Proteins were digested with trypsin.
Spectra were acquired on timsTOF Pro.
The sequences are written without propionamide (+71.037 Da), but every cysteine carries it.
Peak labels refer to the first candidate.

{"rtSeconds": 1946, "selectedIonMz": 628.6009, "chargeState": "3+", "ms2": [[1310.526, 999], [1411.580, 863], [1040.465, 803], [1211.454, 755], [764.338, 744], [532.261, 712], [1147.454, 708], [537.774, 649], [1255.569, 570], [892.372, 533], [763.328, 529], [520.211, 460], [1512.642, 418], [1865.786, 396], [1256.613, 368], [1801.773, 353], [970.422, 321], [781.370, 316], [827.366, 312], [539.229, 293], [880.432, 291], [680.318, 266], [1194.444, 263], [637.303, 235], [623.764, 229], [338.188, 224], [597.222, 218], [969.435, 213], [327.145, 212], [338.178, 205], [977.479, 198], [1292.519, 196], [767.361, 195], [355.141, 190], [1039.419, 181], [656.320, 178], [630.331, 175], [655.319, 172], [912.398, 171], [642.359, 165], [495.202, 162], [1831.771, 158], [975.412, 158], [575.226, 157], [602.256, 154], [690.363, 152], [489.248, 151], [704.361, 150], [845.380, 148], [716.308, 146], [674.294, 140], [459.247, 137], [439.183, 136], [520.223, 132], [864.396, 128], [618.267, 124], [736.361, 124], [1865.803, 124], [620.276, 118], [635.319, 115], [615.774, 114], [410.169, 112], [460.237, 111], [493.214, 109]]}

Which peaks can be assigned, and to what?
338.18 y2 +YR, 532.26 y4 +GH, 763.33 y6 +GC, 892.37 y7 +E, 1039.42 y8 +M[+15.9949], 520.21 y8(2+), 1211.45 y10 +GD, 1310.53 y11 +V, 1411.58 y12 +T, 1512.64 y13 +T, 845.38 b8, 975.41 y8-CH4SO, 1147.45 y10-CH4SO, 1194.44 y10-NH3, 597.22 y10-H2O(2+), 1292.52 y11-H2O, 355.14 b3-NH3, 655.32 b6-H2O, 827.37 b8-H2O

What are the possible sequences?
1. QGWTTVGDM[+15.9949]EGCGHYR (0.99)